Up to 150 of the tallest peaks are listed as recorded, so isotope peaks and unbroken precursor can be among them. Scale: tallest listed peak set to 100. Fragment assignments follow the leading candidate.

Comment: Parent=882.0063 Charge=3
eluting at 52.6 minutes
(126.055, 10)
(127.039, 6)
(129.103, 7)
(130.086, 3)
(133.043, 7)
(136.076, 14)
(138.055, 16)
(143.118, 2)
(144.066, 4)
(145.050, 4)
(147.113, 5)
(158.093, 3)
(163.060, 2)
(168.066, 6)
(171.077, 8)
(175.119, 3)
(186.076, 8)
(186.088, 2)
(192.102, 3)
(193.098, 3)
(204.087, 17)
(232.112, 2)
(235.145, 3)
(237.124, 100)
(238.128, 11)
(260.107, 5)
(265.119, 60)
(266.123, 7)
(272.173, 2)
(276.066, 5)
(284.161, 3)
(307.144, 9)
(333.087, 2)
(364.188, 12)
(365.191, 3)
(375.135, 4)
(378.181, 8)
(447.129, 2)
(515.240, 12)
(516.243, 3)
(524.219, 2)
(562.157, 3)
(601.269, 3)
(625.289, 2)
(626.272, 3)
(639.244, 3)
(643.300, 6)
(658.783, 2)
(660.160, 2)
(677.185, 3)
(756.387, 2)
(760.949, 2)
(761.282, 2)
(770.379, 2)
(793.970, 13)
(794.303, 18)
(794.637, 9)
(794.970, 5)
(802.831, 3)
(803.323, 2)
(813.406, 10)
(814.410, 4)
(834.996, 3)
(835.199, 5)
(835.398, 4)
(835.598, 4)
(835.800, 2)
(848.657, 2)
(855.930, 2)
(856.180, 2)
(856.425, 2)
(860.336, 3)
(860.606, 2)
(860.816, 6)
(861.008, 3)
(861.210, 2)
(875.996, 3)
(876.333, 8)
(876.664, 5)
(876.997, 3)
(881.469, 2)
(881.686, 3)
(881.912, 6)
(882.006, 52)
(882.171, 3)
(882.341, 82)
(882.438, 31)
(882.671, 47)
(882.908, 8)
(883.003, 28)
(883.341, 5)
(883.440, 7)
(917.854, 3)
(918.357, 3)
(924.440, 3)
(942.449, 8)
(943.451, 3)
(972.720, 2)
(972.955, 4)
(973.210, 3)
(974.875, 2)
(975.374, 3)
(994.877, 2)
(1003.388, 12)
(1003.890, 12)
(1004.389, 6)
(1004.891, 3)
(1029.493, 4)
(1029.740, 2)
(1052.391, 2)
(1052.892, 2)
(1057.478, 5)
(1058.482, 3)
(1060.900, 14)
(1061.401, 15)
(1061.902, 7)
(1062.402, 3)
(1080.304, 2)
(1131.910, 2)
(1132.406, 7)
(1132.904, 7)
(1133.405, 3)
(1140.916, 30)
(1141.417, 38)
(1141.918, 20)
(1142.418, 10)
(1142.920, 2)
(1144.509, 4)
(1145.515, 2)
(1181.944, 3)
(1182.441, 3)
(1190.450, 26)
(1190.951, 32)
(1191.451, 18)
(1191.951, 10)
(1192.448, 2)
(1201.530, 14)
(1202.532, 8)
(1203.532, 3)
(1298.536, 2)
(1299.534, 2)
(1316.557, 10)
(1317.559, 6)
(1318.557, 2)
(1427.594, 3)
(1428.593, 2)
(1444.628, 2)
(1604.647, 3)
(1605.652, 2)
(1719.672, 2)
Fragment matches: 147.113 y_1, 307.144 y_2, 378.181 y_3, 515.240 y_4, 643.300 y_5, 756.387 y_6, 813.406 y_7, 942.449 y_8, 1057.478 y_9, 1144.509 y_10, 1201.530 y_11, 601.269 y_11++, 1316.557 y_12, 658.783 y_12++, 1444.628 y_13, 1604.647 y_14, 802.831 y_14++, 1719.672 y_15, 860.336 y_15++, 917.854 y_16++, 974.875 y_17++, 1003.388 y_18++, 1060.900 y_19++, 1140.916 y_20++, 760.949 y_20+++, 1190.450 y_21++, 793.970 y_21+++, 265.119 b_2, 364.188 b_3, 524.219 b_4, 639.244 b_5, 129.103 y_1-H2O, 130.086 y_1-NH3, 626.272 y_5-NH3, 924.440 y_8-H2O, 1298.536 y_12-H2O, 1427.594 y_13-NH3, 994.877 y_18-NH3++, 1052.391 y_19-NH3++, 1131.910 y_20-H2O++, 1132.406 y_20-NH3++, 1181.944 y_21-NH3++, 237.124 a_2, 875.996 prec-H2O+++, 876.333 prec-NH3+++, 882.006 prec+++, 232.112 int. VC[Carbamidomethyl]-CO, 260.107 int. VC[Carbamidomethyl], 276.066 int. C[Carbamidomethyl]D, 333.087 int. C[Carbamidomethyl]DG, 375.135 int. VC[Carbamidomethyl]D, 447.129 int. C[Carbamidomethyl]DGN, 133.043 C(cam) immonium, 136.076 Y immonium, 238.128 a_2 isotope, 266.123 b_2 isotope, 365.191 b_3 isotope, 516.243 y_4 isotope, 761.282 y_20+++ isotope, 794.303 y_21+++ isotope, 794.637 y_21+++ 2nd isotope, 794.970 y_21+++ 3rd isotope, 814.410 y_7 isotope, 876.664 prec-NH3+++ isotope, 876.997 prec-NH3+++ 2nd isotope, 882.341 prec+++ isotope, 882.671 prec+++ 2nd isotope, 883.003 prec+++ 3rd isotope, 918.357 y_16++ isotope, 943.451 y_8 isotope, 975.374 y_17++ isotope, 1003.890 y_18++ isotope, 1004.389 y_18++ 2nd isotope, 1004.891 y_18++ 3rd isotope, 1052.892 y_19-NH3++ isotope, 1058.482 y_9 isotope, 1061.401 y_19++ isotope, 1061.902 y_19++ 2nd isotope, 1062.402 y_19++ 3rd isotope, 1132.904 y_20-NH3++ isotope, 1133.405 y_20-NH3++ 2nd isotope, 1141.417 y_20++ isotope, 1141.918 y_20++ 2nd isotope, 1142.418 y_20++ 3rd isotope, 1145.515 y_10 isotope, 1182.441 y_21-NH3++ isotope, 1190.951 y_21++ isotope, 1191.451 y_21++ 2nd isotope, 1191.951 y_21++ 3rd isotope, 1202.532 y_11 isotope, 1203.532 y_11 2nd isotope, 1299.534 y_12-H2O isotope, 1317.559 y_12 isotope, 1318.557 y_12 2nd isotope, 1428.593 y_13-NH3 isotope, 1605.652 y_14 isotope
Match: TYVC[Carbamidomethyl]DGNDDC[Carbamidomethyl]QDGSDEGLQHAC[Carbamidomethyl]K
Assignment confidence: 99%
Modifications: carbamidomethylation on C4, carbamidomethylation on C10 and carbamidomethylation on C22
Theoretical neutral mass: 2642.9908 Da
Mass error: +2.4 ppm
Explained intensity: 80%
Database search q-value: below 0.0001
Order not fixed by the main ion series: T1-Y2

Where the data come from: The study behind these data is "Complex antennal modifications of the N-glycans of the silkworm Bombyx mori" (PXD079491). The biological source of the sample is Bombyx mori. Sample conditions: extract: HILIC glycopeptide enrichment, trypsin in-solution digest. Digested with trypsin. Data were collected with HCD fragmentation on Q Exactive HF.